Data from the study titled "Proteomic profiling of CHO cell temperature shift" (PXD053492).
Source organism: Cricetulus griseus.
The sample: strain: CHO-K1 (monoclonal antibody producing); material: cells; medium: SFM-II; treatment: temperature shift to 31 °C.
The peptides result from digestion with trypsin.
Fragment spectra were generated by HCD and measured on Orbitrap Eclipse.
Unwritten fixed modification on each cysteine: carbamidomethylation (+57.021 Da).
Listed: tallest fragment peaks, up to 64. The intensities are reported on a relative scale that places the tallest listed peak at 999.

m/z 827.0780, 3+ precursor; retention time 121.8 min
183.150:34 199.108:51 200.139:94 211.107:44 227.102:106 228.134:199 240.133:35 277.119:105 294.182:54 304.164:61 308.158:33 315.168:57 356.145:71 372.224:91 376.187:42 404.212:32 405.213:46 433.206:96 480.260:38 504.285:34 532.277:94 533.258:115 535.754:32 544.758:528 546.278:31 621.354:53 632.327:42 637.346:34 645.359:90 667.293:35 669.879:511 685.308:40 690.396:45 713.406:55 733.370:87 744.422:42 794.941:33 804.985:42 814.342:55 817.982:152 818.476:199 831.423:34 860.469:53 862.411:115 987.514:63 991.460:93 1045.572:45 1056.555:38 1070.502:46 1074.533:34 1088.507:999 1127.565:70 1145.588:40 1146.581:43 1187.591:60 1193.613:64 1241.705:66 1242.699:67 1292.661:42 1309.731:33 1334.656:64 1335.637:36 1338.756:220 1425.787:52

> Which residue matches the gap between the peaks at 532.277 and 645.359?
The residue matching the gap of 113.082 is leucine or isoleucine (L/I), residue mass 113.084.

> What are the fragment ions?
y(3) +EQK 404.212
y(4) +E 533.258
y(5) +V 632.327
y(6) +T 733.370
y(7) +E 862.411
y(8) +E 991.460
y(9) +P 1088.507
y(9)++ 544.758
y(10) +V 1187.591
y(11) +F 1334.656
b(3) +GVF 304.164
b(4) +E 433.206
b(5) +V 532.277
b(6) +I 645.359
b(7) +V 744.422
b(9) +DQ 987.514
b(10) +S 1074.533
b(11) +A 1145.588
b(12) +F 1292.661
y(5)-NH3++ 308.158
y(9)-H2O 1070.502
y(9)-H2O++ 535.754
b(10)-H2O 1056.555
b(11)-H2O 1127.565
a(4) 405.213
a(5) 504.285
int PE-CO 199.108
int PE 227.102
int FE 277.119
int PEE 356.145
int VFE 376.187
int PEETVE 685.308

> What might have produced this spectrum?
GVFEVIVDQSAFVPEETVEEQK
Estimated confidence: very strong, 99%

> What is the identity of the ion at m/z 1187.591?
m/z 1187.591 = y(10); the last 10 residues (VPEETVEEQK), charge 1+.

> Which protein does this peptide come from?
Ribosomal RNA processing protein 1 homolog B isoform X2 (Rrp1b, A0A8C2LUX2), residues 215 to 236; number of other genes with the same peptide: 2.

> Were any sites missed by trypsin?
It has none.